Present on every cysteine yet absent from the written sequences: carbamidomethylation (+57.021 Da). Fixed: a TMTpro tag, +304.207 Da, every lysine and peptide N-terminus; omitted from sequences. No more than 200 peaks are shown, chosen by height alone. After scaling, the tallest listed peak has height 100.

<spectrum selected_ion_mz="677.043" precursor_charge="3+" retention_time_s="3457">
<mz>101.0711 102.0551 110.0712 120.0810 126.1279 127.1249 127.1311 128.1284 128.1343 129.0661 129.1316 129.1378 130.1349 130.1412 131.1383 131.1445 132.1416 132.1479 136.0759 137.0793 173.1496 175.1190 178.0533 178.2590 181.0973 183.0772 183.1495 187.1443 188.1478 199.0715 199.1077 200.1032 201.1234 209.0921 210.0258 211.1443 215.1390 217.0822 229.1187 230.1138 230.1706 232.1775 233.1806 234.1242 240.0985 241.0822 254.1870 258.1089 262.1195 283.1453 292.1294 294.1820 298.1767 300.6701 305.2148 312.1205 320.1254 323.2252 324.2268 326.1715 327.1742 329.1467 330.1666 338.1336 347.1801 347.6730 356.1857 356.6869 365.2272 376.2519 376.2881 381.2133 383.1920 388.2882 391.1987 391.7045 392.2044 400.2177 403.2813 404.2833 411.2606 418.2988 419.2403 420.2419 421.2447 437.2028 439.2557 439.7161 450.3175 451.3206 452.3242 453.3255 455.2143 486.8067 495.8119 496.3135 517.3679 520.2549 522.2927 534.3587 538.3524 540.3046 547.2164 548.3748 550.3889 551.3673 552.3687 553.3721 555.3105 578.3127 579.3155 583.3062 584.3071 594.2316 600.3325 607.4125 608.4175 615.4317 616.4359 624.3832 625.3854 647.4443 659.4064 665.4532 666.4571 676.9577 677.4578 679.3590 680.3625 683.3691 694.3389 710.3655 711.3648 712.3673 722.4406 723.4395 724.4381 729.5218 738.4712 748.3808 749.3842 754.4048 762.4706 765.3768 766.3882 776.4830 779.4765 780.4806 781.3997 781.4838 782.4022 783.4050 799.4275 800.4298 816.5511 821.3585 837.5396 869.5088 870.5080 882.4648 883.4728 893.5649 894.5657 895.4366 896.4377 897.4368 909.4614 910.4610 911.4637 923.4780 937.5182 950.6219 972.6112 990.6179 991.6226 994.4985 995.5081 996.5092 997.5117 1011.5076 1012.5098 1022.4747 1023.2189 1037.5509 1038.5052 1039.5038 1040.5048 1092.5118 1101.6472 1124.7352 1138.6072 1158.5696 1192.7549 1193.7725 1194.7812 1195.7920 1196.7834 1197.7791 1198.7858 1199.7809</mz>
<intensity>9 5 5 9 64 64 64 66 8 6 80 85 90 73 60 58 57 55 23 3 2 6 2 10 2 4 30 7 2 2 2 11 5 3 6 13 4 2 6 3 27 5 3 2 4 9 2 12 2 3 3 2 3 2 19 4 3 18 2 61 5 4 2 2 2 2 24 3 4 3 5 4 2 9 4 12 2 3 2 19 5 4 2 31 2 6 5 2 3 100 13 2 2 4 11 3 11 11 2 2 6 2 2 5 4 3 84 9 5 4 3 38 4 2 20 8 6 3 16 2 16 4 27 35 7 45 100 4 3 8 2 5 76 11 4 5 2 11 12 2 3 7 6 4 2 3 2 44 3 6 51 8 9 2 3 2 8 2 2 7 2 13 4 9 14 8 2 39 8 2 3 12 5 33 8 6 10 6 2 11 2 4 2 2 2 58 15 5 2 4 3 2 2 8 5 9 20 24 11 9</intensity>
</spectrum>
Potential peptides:
* DYQAQEPLDLTK (almost certain)
Modified residues: only the fixed ones
Molecular formula: C78[13C]14H147N17[15N]4O29
Explained intensity: 69%
Bonds covered: 11 of 11
Source protein: Cordon-bleu protein-like 1 (Cobll1, Q3UMF0)
Protein positions: 236-247
Neutral mass: 2028.107 Da
Residues the ladder does not order: none
Annotation: y1 at 451.3206, y2 at 552.3687, y3 at 665.4532, y4 at 780.4806, y5 at 893.5649, y6 at 990.6179, y6^2 at 495.8119, b1 at 420.2419, b2 at 583.3062, b3 at 711.3648, b4 at 782.4022, b5 at 910.4610, b6 at 1039.5038, y2-H2O at 534.3587, y3-H2O at 647.4443, y4-H2O at 762.4706, y6-H2O at 972.6112, y6-H2O^2 at 486.8067, y7-H2O at 1101.6472, b3-NH3 at 694.3389, b4-NH3 at 765.3768, b6-NH3 at 1022.4747, a2 at 555.3105, a3 at 683.3691, a4 at 754.4048, a5 at 882.4648, a6 at 1011.5076, PL-CO internal at 183.1495, LT-CO internal at 187.1443, QA internal at 200.1032, LD-CO internal at 201.1234, PL internal at 211.1443, LT internal at 215.1390, LD internal at 229.1187, QE-CO internal at 230.1138, QE-H2O internal at 240.0985, QE internal at 258.1089, YQ internal at 292.1294, PLD internal at 326.1715, AQE internal at 329.1467, DLT internal at 330.1666, PLDL internal at 439.2557, EPLD internal at 455.2143, PLDLT internal at 540.3046, Q immonium at 101.0711, E immonium at 102.0551, Y immonium at 136.0759, intact tag at 305.2148, reporter at 126.1279, reporter at 127.1249, reporter at 127.1311, reporter at 128.1284, reporter at 128.1343, reporter at 129.1316, reporter at 129.1378, reporter at 130.1349, reporter at 130.1412, reporter at 131.1383, reporter at 131.1445, reporter at 132.1416, reporter at 132.1479, Y immonium 13C at 137.0793, LT-CO internal 13C at 188.1478, PLD internal 13C at 327.1742, b1 13C at 421.2447, y1 13C at 452.3242, y1 13C2 at 453.3255, y6^2 13C at 496.3135, y2 13C at 553.3721, b2 13C at 584.3071, y3 13C at 666.4571, b3 13C at 712.3673, y4 13C at 781.4838, b4 13C at 783.4050, a5 13C at 883.4728, y5 13C at 894.5657, b5 13C at 911.4637, y6 13C at 991.6226, a6 13C at 1012.5098, b6 13C at 1040.5048
Probable second peptide in the scan: VLVISSK [z=2] - b2 at 517.3679, y2 at 538.3524, b3 at 616.4359, y3 at 625.3854, b4 at 729.5218, y4 at 738.4712, b5 at 816.5511, y5 at 837.5396, y6 at 950.6219

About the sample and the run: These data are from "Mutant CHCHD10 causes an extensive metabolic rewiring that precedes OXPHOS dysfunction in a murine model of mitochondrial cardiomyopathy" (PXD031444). Species sampled: Mus musculus. Experimental condition: material: heart. The proteins were cleaved with trypsin. Acquired on Orbitrap Fusion Lumos with HCD.